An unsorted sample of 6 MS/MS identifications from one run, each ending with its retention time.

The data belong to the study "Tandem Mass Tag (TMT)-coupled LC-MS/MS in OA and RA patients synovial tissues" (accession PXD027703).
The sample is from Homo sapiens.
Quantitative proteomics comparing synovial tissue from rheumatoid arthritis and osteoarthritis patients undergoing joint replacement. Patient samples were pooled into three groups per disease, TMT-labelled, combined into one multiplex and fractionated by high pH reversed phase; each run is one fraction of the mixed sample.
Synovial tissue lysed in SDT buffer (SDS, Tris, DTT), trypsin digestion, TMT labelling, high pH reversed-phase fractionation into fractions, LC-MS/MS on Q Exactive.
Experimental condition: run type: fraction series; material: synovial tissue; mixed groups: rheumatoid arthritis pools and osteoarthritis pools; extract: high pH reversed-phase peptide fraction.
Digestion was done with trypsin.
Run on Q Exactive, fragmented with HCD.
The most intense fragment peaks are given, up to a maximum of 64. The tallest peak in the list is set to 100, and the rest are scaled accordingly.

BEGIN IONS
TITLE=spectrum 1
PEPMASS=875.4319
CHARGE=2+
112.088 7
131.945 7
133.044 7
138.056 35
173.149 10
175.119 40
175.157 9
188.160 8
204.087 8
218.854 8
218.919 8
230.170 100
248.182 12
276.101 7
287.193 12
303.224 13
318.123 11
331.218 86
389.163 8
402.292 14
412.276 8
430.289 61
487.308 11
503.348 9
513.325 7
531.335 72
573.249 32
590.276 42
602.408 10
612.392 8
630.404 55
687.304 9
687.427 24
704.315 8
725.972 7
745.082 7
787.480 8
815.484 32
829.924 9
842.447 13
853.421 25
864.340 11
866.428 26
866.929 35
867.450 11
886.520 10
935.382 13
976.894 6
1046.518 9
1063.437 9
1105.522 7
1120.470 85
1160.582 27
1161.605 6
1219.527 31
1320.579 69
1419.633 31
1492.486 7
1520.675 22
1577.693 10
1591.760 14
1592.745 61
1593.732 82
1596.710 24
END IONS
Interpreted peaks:
- imm R-NH3, 112.09
- imm C(cam), 133.04
- y1, 175.12
- whole tag, 230.17
- a1, 303.22
- y2-NH3, 318.12
- b1, 331.22
- y3-NH3, 389.16
- a2, 402.29
- b2-H2O, 412.28
- b2, 430.29
- a3, 503.35
- b3-H2O, 513.33
- b3, 531.34
- y5-NH3, 573.25
- y5, 590.28
- a4, 602.41
- b4-H2O, 612.39
- b4, 630.40
- b5, 687.43
- y6, 704.32
- b6, 815.48
- y7, 864.34
- p-H2O++, 866.43
- p-NH3++, 866.93
- b7, 886.52
- y8, 935.38
- y9, 1063.44
- y10, 1120.47
- b9, 1160.58
- y11, 1219.53
- y12, 1320.58
- y13, 1419.63
Best match: (tmt)-TVTVGQAC(cam)NPSAC(cam)R - 99%
tR = 20.0 min

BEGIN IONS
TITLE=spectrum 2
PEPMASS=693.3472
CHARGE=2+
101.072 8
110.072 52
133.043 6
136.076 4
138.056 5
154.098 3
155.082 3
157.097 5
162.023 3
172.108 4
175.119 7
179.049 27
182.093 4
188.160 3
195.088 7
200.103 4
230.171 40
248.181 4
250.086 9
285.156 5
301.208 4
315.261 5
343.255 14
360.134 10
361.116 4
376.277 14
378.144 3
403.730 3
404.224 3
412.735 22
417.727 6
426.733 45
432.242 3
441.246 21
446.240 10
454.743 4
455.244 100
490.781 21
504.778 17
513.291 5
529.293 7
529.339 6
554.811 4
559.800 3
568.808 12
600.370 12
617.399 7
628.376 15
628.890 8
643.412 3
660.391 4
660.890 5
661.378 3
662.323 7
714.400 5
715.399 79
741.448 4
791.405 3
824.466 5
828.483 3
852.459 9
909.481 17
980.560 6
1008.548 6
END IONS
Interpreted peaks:
- imm Q, 101.07
- imm H, 110.07
- imm C(cam), 133.04
- GV internal, 157.10
- QA-CO internal, 172.11
- y1, 179.05
- HG internal, 195.09
- QA internal, 200.10
- whole tag, 230.17
- y2, 250.09
- GVQ internal, 285.16
- a1, 315.26
- b1, 343.26
- y3-H2O, 360.13
- y3-NH3, 361.12
- y3, 378.14
- b5-H2O++, 417.73
- b5++, 426.73
- b6-H2O++, 446.24
- b6++, 455.24
- b7++, 504.78
- b2, 529.34
- b8-H2O++, 559.80
- b8++, 568.81
- b3, 600.37
- b4, 715.40
- a5, 824.47
- b5, 852.46
- b6, 909.48
- a7, 980.56
- b7, 1008.55
Best match: (tmt)-LWADHGVQAC(cam) - 99%
tR = 31.2 min

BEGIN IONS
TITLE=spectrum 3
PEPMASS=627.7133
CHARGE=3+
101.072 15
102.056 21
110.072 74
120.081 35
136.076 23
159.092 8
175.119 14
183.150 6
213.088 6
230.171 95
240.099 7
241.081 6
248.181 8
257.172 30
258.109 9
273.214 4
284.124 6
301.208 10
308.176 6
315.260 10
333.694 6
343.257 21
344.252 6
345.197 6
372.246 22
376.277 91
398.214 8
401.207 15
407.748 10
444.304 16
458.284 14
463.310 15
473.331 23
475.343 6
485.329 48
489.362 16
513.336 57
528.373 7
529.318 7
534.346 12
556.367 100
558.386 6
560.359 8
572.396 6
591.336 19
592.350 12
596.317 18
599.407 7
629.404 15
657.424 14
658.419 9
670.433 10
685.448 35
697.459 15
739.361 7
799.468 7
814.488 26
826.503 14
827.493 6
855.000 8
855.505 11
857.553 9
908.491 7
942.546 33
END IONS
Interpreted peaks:
- imm Q, 101.07
- imm E, 102.06
- imm H, 110.07
- whole tag, 230.17
- y2++, 257.17
- a1, 315.26
- b1, 343.26
- y1, 376.28
- b2, 444.30
- y2, 513.34
- b4, 685.45
- y4, 697.46
- b5, 814.49
- y5, 826.50
- b6, 942.55
Best match: (tmt)-ITLQEQIEAIHK(tmt) - 99%
tR = 38.7 min

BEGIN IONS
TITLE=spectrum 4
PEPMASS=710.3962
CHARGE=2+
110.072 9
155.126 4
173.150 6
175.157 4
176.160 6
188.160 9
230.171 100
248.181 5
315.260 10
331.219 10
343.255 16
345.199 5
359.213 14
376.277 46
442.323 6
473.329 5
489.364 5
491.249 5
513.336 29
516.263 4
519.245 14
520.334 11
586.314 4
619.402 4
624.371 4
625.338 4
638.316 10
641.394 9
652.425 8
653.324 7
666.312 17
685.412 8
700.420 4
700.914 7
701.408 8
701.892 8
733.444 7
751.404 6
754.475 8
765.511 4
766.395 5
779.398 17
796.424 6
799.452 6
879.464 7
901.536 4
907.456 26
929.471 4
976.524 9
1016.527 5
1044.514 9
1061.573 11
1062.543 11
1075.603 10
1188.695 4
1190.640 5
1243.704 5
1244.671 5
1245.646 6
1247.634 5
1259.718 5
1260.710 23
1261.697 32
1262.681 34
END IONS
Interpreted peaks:
- imm H, 110.07
- whole tag, 230.17
- a1, 331.22
- b1, 359.21
- y1, 376.28
- a2, 491.25
- y2, 513.34
- b2, 519.25
- y3-NH3, 624.37
- a3, 638.32
- y3, 641.39
- b3, 666.31
- a4, 751.40
- y4, 754.48
- b4, 779.40
- a5, 879.46
- y5, 901.54
- b5, 907.46
- b6, 1044.51
- y6, 1061.57
Best match: (tmt)-EC(cam)FLQHK(tmt) - 99%
tR = 25.2 min

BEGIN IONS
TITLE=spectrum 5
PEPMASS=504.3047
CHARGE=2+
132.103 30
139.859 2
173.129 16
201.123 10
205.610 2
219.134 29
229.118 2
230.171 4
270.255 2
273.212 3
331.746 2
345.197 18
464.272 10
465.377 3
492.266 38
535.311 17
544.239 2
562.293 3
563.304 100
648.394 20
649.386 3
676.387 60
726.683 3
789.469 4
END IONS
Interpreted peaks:
- y1, 132.10
- y2-H2O, 201.12
- y2, 219.13
- whole tag, 230.17
- b1, 345.20
- a2, 464.27
- b2, 492.27
- a3, 535.31
- b3, 563.30
- a4, 648.39
- b4, 676.39
- b5, 789.47
Best match: (tmt)-DFALLSL - 99%
tR = 55.5 min

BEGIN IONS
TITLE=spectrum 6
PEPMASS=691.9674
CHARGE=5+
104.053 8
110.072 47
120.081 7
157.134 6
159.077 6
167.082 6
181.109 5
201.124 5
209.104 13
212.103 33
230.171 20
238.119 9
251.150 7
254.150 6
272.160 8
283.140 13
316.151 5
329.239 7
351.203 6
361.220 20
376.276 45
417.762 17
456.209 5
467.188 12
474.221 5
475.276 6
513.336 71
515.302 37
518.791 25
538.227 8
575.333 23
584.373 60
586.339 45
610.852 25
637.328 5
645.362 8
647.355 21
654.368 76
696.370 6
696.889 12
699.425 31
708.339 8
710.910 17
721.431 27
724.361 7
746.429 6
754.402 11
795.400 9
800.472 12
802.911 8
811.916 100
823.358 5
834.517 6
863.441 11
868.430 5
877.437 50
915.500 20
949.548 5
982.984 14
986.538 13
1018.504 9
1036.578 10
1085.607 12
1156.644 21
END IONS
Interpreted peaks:
- imm M, 104.05
- imm H, 110.07
- SA internal, 159.08
- AH-CO internal, 181.11
- LS internal, 201.12
- AH internal, 209.10
- PN internal, 212.10
- whole tag, 230.17
- LH internal, 251.15
- ALS-H2O internal, 254.15
- ALS internal, 272.16
- PNA internal, 283.14
- LSD internal, 316.15
- b1, 329.24
- y4++, 361.22
- y1, 376.28
- y5++, 417.76
- HVDD internal, 467.19
- y6++, 475.28
- y2, 513.34
- b3, 515.30
- y7++, 518.79
- y8++, 575.33
- y3, 584.37
- b4, 586.34
- y9++, 610.85
- y10-H2O++, 645.36
- b11++, 647.36
- y10++, 654.37
- b12++, 696.89
- b5, 699.43
- y11++, 710.91
- y4, 721.43
- y12++, 746.43
- b13++, 754.40
- b6, 800.47
- b14-H2O++, 802.91
- b14++, 811.92
- y5, 834.52
- b15-H2O++, 868.43
- b15++, 877.44
- b7, 915.50
- y6, 949.55
- b17++, 982.98
- b8, 986.54
- b18++, 1018.50
- y7, 1036.58
- b9, 1085.61
- b10, 1156.64
Best match: (tmt)-VADALTN(deam)AVAHVDDMPNALSALSDLHAHK(tmt) - 99%
tR = 52.4 min